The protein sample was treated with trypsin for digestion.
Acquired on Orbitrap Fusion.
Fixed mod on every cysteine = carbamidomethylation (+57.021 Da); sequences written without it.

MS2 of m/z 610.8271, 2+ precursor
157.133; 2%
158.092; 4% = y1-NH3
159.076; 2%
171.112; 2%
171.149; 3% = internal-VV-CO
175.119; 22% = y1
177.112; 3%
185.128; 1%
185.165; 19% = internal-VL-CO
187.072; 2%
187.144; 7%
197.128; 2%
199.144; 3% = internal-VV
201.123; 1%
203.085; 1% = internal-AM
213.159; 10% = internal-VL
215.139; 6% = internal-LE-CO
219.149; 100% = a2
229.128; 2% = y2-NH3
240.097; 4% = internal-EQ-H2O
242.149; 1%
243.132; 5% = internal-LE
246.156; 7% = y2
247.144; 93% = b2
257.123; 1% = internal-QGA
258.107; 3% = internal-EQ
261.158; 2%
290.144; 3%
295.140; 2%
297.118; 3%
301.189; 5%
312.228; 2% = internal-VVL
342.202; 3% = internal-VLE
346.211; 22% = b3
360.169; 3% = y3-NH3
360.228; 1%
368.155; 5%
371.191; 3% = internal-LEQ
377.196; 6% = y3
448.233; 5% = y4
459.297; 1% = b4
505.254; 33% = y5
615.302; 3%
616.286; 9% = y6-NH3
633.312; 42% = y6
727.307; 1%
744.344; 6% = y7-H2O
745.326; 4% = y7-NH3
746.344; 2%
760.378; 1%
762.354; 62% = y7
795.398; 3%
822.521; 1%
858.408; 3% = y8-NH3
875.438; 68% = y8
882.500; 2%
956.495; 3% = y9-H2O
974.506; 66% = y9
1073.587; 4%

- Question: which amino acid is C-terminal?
  Arginine, symbol R.

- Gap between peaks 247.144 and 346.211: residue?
  For a gap of 99.067, the match is valine (V), with residue mass 99.068.

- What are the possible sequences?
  {"FVVLEQGAMAR": 0.99}